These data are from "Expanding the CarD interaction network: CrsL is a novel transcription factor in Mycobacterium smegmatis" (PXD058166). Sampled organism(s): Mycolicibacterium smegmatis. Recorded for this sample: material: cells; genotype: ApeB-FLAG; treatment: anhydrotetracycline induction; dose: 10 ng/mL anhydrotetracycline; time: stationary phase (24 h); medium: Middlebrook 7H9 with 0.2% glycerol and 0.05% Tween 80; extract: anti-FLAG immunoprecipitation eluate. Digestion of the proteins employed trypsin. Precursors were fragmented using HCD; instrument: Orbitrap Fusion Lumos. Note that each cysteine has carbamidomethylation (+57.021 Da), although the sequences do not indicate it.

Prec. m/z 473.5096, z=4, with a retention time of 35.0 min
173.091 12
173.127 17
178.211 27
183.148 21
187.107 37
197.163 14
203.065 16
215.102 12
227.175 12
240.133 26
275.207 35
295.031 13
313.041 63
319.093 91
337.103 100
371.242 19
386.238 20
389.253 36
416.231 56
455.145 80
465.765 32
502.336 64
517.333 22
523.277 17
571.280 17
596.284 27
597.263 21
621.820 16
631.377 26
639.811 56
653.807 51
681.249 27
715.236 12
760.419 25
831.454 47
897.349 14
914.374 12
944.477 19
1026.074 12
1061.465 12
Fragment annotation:
- y2 +KK, 275.207
- y4 +IE, 517.333
- y6 +NE, 760.419
- y7 +A, 831.454
- y7^2, 416.231
- y8^2 +V, 465.765
- y9^2 +D, 523.277
- b3 +KFL, 389.253
- b4 +L, 502.336
- b5 +E, 631.377
- y3-H2O, 386.238
- y11-H2O^2, 621.820
- b3-H2O, 371.242
- b8-NH3, 944.477
Best hit: KFLLENTDVANEIEKK
Probability correct: 0.99
Not ruled out: none
Chemical formula: C84H139N21O28; Calculated monoisotopic mass: 1890.0098 Da; From protein: Protein RecA (recA, Q59560); Protein's organism: Mycolicibacterium smegmatis; Measured neutral mass: 1890.009 Da; Order not fixed by the main ion series: K1-L3, N6-T7, N11-E12, I13-E14